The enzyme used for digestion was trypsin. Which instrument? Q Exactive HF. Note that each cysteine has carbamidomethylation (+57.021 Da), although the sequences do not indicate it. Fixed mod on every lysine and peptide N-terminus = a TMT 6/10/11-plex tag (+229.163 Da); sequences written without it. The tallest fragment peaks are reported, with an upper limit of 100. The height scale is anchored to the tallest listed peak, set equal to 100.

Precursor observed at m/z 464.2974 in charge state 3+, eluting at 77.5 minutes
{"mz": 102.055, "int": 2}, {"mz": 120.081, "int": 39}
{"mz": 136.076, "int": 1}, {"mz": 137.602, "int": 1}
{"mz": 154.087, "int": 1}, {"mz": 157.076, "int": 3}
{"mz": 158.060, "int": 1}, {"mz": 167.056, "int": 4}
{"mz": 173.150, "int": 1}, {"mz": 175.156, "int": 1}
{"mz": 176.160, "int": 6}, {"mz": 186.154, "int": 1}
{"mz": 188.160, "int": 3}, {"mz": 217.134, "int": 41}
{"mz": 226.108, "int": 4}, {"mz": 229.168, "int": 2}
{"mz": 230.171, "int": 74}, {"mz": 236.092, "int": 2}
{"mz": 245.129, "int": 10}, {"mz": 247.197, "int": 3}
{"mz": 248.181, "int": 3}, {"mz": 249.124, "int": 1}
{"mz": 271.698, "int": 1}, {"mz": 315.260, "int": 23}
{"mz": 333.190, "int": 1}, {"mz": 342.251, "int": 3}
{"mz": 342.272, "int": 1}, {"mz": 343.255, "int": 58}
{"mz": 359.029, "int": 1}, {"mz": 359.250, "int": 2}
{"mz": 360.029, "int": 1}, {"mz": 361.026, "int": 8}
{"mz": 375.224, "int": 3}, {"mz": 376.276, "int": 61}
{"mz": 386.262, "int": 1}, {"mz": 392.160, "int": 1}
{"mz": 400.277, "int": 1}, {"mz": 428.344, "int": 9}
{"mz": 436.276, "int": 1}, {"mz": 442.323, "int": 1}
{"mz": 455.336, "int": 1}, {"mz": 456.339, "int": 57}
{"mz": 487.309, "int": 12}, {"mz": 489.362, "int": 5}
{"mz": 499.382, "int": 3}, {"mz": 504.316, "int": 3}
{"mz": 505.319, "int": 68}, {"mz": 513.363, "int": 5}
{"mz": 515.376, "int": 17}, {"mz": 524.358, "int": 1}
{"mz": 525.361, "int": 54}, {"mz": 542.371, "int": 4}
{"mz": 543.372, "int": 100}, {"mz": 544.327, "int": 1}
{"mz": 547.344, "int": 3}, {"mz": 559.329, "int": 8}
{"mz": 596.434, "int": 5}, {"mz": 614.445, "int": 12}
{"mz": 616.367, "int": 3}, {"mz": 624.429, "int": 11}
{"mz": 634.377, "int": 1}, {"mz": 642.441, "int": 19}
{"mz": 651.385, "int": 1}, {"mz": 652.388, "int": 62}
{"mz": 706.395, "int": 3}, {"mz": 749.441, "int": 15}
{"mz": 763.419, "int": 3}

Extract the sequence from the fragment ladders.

The precursor sits at m/z 464.2974 with charge 3+, so the neutral mass is 1389.870 Da.

Series: y; read from: C-terminus; start: water plus a proton (19.018):
y1 376.276: +357.258 = K(+229.16)
y2 505.319: +129.043 = E
y3 652.388: +147.069 = F
y4 749.441: +97.053 = P
From: last y ion; to: whole peptide (MH+); difference: 641.44 = an open gap

The b series goes from the N-terminus, and its starting value is a proton (1.007):
b1 343.255: +342.248 = L/I with the terminal +229.16
b2 456.339: +113.084 = L/I
b3 543.372: +87.033 = S
b4 642.441: +99.069 = V

It matches LLSVPFEK, which is 1389.864 Da by calculation. The masses do not tell L from I, so that choice is not read from the ladders.

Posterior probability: 99%
Identified fragments:
- y1+, 376.28
- y2+, 505.32
- y3+, 652.39
- y4+, 749.44
- y4++, 375.22
- b1+, 343.26
- b2+, 456.34
- b3+, 543.37
- b4+, 642.44
- y1-NH3+, 359.25
- y2-H2O+, 487.31
- y3-H2O+, 634.38
- b3-H2O+, 525.36
- b4-H2O+, 624.43
- a1+, 315.26
- a2+, 428.34
- a3+, 515.38
- a4+, 614.45
- internal PF-CO, 217.13
- internal PF, 245.13
- imm. E, 102.06
- imm. F, 120.08
- cleaved tag, 230.17